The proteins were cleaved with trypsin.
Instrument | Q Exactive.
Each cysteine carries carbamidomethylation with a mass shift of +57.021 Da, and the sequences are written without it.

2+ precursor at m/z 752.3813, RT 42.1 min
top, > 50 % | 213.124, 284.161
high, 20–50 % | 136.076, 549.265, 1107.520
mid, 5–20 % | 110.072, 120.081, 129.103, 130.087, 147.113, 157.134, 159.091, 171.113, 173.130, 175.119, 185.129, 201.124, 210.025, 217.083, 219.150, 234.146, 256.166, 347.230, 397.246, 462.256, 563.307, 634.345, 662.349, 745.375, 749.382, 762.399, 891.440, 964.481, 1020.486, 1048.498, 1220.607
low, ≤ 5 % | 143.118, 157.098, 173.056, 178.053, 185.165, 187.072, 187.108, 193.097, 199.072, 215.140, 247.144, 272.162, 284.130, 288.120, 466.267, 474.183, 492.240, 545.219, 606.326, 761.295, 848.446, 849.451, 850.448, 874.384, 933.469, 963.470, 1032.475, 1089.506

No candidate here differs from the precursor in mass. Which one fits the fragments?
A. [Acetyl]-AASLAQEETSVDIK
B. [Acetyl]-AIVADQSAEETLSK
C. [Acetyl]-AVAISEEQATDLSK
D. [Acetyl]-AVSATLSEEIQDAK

Choose C, [Acetyl]-AVAISEEQATDLSK.

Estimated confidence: high
Fragment ions: 129.103 -> y1-H2O+, 130.087 -> y1-NH3+, 143.118 -> VA-CO internal, 147.113 -> y1+, 171.113 -> VA internal, 173.130 -> IS-CO internal, 185.129 -> a2+, 199.072 -> SE-H2O internal, 201.124 -> IS internal, 213.124 -> b2+, 217.083 -> SE internal, 234.146 -> y2+, 256.166 -> a3+, 272.162 -> AIS internal, 284.161 -> b3+, 288.120 -> ATD internal, 347.230 -> y3+, 397.246 -> b4+, 462.256 -> y4+, 466.267 -> b5-H2O+, 474.183 -> SEEQ internal, 563.307 -> y5+, 634.345 -> y6+, 745.375 -> y7-NH3+, 762.399 -> y7+, 891.440 -> y8+, 1020.486 -> y9+, 1089.506 -> y10-H2O+, 1107.520 -> y10+, 1220.607 -> y11+